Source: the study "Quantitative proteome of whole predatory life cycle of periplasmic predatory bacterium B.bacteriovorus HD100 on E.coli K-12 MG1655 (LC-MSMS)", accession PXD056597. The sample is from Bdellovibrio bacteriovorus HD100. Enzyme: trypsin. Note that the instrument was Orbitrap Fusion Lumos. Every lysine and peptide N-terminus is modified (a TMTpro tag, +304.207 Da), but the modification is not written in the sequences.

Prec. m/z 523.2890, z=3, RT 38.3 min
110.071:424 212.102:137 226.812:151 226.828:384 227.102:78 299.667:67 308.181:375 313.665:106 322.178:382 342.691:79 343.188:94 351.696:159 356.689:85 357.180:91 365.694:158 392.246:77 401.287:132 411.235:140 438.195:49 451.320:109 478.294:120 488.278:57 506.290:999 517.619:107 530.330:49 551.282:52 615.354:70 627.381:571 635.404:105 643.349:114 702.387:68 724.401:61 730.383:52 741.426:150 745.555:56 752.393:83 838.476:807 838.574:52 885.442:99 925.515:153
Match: SNHSPNPEIIR (confidence 0.99)
Mods: only the fixed ones
Chemical formula: C61[13C]7H111N19[15N]2O21
Calculated mass: 1566.8439 Da
Precursor error: +0.8 ppm
Matched intensity: 71%
Backbone bonds with an ion: 8 of 10
Protein: Ubiquinone/menaquinone biosynthesis C-methyltransferase UbiE (ubiE, Q6MHQ3)
Position in protein: 2-12
Taxon: Bdellovibrio bacteriovorus
Neutral mass: 1566.845 Da
Labelled peaks: y3 = 401.29 | y4 = 530.33 | y5 = 627.38 | y6 = 741.43 | y7 = 838.48 | y8 = 925.52 | b1 = 392.25 | b2 = 506.29 | b3 = 643.35 | b3²⁺ = 322.18 | b4 = 730.38 | b4²⁺ = 365.69 | y6-NH3 = 724.40 | b2-H2O = 488.28 | b3-NH3²⁺ = 313.67 | b4-H2O²⁺ = 356.69 | b4-NH3²⁺ = 357.18 | a2 = 478.29 | a3 = 615.35 | a4 = 702.39 | internal PN = 212.10 | internal PE = 227.10 | internal PNPE = 438.20 | internal PNPEI = 551.28 | immonium H = 110.07